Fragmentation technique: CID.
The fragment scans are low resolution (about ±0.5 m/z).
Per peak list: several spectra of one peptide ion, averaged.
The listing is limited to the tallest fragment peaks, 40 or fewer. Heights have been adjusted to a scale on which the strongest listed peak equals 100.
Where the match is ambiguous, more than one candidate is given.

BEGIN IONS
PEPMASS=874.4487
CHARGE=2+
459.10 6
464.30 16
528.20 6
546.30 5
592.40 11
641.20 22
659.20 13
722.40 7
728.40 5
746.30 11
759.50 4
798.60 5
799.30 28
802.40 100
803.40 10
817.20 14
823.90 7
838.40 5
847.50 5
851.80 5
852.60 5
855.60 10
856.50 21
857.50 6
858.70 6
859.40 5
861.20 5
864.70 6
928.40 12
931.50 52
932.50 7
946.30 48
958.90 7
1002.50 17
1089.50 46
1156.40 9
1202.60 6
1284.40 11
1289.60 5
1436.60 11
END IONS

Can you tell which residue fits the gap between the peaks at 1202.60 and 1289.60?
They sit 87.00 apart, and that matches serine (S) (residue mass 87.03).

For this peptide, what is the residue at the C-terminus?
Lysine, written K.

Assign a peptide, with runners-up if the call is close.
Q[Gln->pyro-Glu]LSFSLSAEPIQGPYK
Match probability: 99%

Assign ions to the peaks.
464.30: y4, 592.40: y5 +Q, 802.40: y7 +PI, 931.50: y8 +E, 1002.50: y9 +A, 1089.50: y10 +S, 1202.60: y11 +L, 1289.60: y12 +S, 1436.60: y13 +F, 459.10: b4, 546.30: b5 +S, 659.20: b6 +L, 746.30: b7 +S, 817.20: b8 +A, 946.30: b9 +E, 1156.40: b11 +PI, 1284.40: b12 +Q, 528.20: b5-18, 641.20: b6-18, 728.40: b7-18, 799.30: b8-18, 928.40: b9-18, 803.40: y7 isotope, 932.50: y8 isotope

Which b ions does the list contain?
b4, b5, b6, b7, b8, b9, b11 and b12.

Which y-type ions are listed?
y4, y5, y7, y8, y9, y10, y11, y12 and y13.